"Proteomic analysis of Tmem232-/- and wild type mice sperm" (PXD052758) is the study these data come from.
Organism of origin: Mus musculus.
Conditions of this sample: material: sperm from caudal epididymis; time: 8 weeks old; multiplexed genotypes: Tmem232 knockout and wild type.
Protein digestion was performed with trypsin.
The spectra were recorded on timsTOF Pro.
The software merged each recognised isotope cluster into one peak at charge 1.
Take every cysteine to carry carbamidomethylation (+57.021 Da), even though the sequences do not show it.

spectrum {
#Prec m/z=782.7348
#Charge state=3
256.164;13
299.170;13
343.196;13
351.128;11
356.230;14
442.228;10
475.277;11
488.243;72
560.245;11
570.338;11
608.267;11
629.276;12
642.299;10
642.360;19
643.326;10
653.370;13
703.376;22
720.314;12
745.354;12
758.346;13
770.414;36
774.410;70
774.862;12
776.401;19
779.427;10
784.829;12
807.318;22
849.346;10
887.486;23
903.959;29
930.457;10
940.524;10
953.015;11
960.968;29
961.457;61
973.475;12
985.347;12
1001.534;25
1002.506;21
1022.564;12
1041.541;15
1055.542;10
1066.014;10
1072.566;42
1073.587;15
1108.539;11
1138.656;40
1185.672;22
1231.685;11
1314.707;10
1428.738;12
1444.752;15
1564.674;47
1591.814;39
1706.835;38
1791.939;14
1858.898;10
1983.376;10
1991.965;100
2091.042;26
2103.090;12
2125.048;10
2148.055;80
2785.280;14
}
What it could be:
1. VVGVADVDYNELANIASKPSER (99%)
Mods: none
Chemical formula: C101H164N28O36
Theoretical neutral mass: 2345.1863 Da
Backbone bonds with an ion: 15 of 21
Protein match: Collagen alpha-1(XII) chain (Col12a1, Q60847)
Residues: 2459-2480
Observed mass: 2345.183 Da
Stretches of unproven order: D6-V7, S17-K18, P19-R22
Annotated peaks: 488.243 -> y4, 703.376 -> y6, 774.410 -> y7, 887.486 -> y8, 1001.534 -> y9, 1072.566 -> y10, 1185.672 -> y11, 1314.707 -> y12, 1428.738 -> y13, 1591.814 -> y14, 1706.835 -> y15, 960.968 -> y17++, 1991.965 -> y18, 2091.042 -> y19, 2148.055 -> y20, 256.164 -> b3, 1055.542 -> y10-NH3, 1066.014 -> y20-NH3++, 299.170 -> internal LAN, 442.228 -> internal KPSE